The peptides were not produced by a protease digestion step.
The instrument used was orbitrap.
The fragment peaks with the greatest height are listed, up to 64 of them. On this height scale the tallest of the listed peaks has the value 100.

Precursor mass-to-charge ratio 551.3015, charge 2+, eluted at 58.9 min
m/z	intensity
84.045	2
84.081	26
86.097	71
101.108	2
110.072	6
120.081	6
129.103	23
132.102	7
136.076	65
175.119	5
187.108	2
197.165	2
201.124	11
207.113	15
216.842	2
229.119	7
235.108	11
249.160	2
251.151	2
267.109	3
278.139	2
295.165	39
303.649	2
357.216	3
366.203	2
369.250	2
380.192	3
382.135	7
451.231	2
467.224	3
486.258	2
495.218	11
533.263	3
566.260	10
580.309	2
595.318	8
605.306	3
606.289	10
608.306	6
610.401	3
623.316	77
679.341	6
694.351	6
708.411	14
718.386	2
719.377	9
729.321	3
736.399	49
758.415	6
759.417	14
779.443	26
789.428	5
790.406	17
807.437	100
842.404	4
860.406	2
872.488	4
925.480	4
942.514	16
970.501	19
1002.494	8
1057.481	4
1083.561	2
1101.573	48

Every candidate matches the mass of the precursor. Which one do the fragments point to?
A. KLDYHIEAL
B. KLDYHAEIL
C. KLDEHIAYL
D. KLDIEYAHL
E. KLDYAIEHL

The answer is C.

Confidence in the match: near certain, 99%
Peak labels:
132.10: y1
295.17: y2
366.20: y3
357.22: b3
486.26: b4
623.32: b5
736.40: b6
807.44: b7
970.50: b8
842.40: y7-H2O
605.31: b5-H2O
606.29: b5-NH3
303.65: b5-NH3^2
718.39: b6-H2O
719.38: b6-NH3
789.43: b7-H2O
790.41: b7-NH3
101.11: a1
595.32: a5
779.44: a7
201.12: internal-LD-CO
207.11: internal-AY-CO
229.12: internal-LD
235.11: internal-AY
251.15: internal-HI
267.11: internal-EH
380.19: internal-EHI
382.14: internal-DEH
451.23: internal-EHIA
495.22: internal-LDEH
84.05: imm. E-H2O
84.08: imm. K-NH3
86.10: imm. L/I
110.07: imm. H
136.08: imm. Y